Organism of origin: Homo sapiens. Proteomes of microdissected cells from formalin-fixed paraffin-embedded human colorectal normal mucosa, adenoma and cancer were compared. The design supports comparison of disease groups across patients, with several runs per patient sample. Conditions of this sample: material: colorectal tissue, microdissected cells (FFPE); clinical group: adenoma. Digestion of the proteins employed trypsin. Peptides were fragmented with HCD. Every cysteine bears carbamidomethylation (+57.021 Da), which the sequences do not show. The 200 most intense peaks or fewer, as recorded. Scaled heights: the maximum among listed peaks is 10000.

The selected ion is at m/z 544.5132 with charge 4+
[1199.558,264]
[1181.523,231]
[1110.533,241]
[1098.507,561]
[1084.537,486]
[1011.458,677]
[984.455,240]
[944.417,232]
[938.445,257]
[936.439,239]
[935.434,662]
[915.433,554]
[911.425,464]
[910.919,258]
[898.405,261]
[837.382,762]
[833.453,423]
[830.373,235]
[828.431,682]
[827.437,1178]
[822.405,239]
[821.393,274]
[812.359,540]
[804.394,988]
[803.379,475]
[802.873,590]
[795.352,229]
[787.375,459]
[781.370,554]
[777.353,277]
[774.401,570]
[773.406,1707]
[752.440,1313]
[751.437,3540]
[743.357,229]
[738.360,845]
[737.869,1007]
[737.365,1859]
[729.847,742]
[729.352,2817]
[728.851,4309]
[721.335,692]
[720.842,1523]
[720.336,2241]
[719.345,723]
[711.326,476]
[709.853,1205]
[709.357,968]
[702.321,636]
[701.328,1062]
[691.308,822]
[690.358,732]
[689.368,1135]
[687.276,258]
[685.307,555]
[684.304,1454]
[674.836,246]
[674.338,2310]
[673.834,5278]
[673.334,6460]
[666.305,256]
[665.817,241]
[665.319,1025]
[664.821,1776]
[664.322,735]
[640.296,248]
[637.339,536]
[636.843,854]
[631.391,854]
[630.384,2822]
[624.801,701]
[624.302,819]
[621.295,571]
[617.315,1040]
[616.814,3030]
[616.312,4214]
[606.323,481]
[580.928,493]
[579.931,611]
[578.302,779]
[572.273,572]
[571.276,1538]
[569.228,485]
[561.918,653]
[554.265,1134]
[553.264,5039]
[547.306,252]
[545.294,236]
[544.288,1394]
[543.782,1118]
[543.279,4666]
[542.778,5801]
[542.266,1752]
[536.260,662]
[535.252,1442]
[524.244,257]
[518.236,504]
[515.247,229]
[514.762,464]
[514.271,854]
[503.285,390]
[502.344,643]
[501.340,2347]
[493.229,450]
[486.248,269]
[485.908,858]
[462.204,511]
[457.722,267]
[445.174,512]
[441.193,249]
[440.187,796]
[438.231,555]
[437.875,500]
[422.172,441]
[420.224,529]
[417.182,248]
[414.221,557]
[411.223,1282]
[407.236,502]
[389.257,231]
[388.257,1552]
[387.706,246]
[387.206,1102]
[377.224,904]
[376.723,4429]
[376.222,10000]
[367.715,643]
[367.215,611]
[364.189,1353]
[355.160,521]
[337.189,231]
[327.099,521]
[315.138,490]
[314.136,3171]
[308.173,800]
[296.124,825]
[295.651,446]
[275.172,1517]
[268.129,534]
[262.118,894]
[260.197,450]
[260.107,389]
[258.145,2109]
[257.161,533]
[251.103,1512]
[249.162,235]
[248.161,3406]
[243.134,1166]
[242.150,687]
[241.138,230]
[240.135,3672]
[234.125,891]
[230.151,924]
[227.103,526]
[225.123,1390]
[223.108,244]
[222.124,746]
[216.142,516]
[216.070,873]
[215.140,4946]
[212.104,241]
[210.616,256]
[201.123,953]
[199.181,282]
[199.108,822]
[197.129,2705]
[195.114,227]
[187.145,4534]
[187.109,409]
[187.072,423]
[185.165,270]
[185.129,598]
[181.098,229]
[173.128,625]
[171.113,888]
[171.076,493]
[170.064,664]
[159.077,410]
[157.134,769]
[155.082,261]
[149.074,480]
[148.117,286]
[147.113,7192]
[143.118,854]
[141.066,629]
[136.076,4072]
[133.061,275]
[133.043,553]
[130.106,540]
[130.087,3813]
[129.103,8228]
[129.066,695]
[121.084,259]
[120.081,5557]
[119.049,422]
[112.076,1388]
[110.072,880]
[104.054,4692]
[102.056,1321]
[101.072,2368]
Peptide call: EKPTDMQNFGLRTDMYTK
Assignment confidence: 99%
Mods: none
Chemical formula: C93H147N25O31S2
Monoisotopic mass: 2174.0136 Da
Mass error: +4.6 ppm
Matched intensity: 51%
Bonds covered: 14 of 17
From protein: SWI/SNF complex subunit SMARCC2 (SMARCC2, Q8TAQ2)
Organism: Homo sapiens
Observed mass: 2174.024 Da
Assignments: 147.113 (y1); 248.161 (y2); 411.223 (y3); 542.266 (y4); 457.722 (y7²⁺); 514.271 (y8²⁺); 542.778 (y9²⁺); 616.312 (y10²⁺); 673.334 (y11²⁺); 737.365 (y12²⁺); 910.919 (y15²⁺); 258.145 (b2); 571.276 (b5); 702.321 (b6); 830.373 (b7); 944.417 (b8); 709.357 (b12²⁺); 129.103 (y1-H2O); 130.087 (y1-NH3); 664.821 (y11-NH3²⁺); 728.851 (y12-NH3²⁺); 240.135 (b2-H2O); 337.189 (b3-H2O); 553.264 (b5-H2O); 684.304 (b6-H2O); 812.359 (b7-H2O); 102.056 (a1); 230.151 (a2); 543.279 (a5); 143.118 (int. GL-CO); 171.113 (int. GL); 181.098 (int. PT-H2O); 199.108 (int. PT); 234.125 (int. NF-CO); 260.107 (int. MQ); 262.118 (int. NF); 296.124 (int. PTD-H2O); 314.136 (int. PTD); 445.174 (int. PTDM); 687.276 (int. PTDMQN); 101.072 (Imm-Q); 104.054 (Imm-M); 120.081 (Imm-F); 136.076 (Imm-Y); 121.084 (Imm-F M+1); 130.106 (y1-H2O M+1); 148.117 (y1 M+1); 241.138 (b2-H2O M+1); 249.162 (y2 M+1); 315.138 (int. PTD M+1); 554.265 (b5-H2O M+1); 616.814 (y10²⁺ M+1); 617.315 (y10²⁺ M+2); 665.319 (y11-NH3²⁺ M+1); 665.817 (y11-NH3²⁺ M+2); 673.834 (y11²⁺ M+1); 674.338 (y11²⁺ M+2); 674.836 (y11²⁺ M+3); 685.307 (b6-H2O M+1); 709.853 (b12²⁺ M+1); 729.352 (y12-NH3²⁺ M+1); 737.869 (y12²⁺ M+1); 911.425 (y15²⁺ M+1)